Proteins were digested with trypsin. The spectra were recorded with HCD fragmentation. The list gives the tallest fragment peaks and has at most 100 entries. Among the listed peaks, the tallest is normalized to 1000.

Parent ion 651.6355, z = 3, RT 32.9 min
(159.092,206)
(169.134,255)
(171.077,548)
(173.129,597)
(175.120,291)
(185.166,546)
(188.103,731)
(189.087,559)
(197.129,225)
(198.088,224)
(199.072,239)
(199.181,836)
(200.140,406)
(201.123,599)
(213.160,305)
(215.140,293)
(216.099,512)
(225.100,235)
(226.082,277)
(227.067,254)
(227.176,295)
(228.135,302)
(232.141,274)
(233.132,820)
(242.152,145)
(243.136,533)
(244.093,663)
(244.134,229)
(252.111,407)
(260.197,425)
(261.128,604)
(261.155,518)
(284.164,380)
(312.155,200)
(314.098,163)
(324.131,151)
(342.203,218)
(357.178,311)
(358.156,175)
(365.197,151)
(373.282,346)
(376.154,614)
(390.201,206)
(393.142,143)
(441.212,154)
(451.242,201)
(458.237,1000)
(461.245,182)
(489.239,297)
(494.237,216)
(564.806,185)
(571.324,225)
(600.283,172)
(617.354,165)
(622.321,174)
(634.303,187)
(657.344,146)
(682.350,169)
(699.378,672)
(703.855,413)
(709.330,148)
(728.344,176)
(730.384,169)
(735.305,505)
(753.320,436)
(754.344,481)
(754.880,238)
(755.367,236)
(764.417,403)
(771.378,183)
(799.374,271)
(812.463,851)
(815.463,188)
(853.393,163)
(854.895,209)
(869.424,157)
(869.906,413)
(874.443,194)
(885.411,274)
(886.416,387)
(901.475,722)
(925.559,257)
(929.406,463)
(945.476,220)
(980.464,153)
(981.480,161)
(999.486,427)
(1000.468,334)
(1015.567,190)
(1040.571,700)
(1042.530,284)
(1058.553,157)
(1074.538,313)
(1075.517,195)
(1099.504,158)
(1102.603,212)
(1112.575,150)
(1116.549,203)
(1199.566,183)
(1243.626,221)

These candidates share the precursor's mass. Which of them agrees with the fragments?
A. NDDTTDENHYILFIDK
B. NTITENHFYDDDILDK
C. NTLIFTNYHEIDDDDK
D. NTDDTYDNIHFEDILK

D, peptide NTDDTYDNIHFEDILK.

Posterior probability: 99%
Peak annotations: 260.197 (y2), 373.282 (y3), 617.354 (y5), 764.417 (y6), 901.475 (y7), 451.242 (y7++), 564.806 (y9++), 1243.626 (y10), 622.321 (y10++), 703.855 (y11++), 216.099 (b2), 198.088 (b2-H2O), 199.072 (b2-NH3), 314.098 (b3-NH3), 188.103 (a2)